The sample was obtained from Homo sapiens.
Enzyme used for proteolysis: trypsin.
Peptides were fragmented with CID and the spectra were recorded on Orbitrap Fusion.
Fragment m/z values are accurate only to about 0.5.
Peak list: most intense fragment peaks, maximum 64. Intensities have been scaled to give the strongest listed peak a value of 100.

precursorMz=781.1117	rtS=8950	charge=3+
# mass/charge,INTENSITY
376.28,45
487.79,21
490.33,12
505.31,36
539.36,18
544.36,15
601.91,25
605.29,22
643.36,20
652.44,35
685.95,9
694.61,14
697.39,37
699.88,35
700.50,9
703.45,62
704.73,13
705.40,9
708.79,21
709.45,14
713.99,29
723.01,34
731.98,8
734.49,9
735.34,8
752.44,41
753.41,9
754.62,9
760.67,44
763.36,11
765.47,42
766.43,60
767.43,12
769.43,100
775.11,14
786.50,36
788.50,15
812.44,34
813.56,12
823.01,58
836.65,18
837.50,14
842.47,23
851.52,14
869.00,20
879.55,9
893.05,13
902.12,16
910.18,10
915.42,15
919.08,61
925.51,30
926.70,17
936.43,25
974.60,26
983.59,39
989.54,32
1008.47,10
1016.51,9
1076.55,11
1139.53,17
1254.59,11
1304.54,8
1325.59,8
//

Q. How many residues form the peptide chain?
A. Residues: 17.

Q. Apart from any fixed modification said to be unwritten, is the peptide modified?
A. Yes: a TMT 6/10/11-plex tag on the N-terminus and a TMT 6/10/11-plex tag on K17.

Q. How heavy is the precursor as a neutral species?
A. Neutral mass = 3 × (m/z − 1.00728) = 2340.313 Da.

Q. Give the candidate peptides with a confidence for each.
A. [TMT6plex]-TPAPLQHLDTLLDGTYK[TMT6plex] (0.99)

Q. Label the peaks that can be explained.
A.
y1 376.28
y2 539.36
y4 697.39
y5 812.44
y6 925.51
y8 1139.53
y9 1254.59
b5 709.45
b7 974.60
b7++ 487.79
b8++ 544.36
b9++ 601.91
b10++ 652.44
b11++ 708.79
b12++ 765.47
b13++ 823.01
b14++ 851.52
b15++ 902.12
b16++ 983.59
b10-H2O++ 643.36
b11-H2O++ 699.88
b14-H2O++ 842.47
b15-H2O++ 893.05
precursor-H2O+++ 775.11
y5 isotope 813.56
y6 isotope 926.70

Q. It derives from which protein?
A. Protein PTHB1 (BBS9, Q3SYG4), residues 688 to 704.

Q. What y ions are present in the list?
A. y1, y2, y4, y5, y6, y8 and y9.

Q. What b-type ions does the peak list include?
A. b5, b7, b8, b9, b10, b11, b12, b13, b14, b15 and b16.

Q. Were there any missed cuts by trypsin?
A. No site was missed.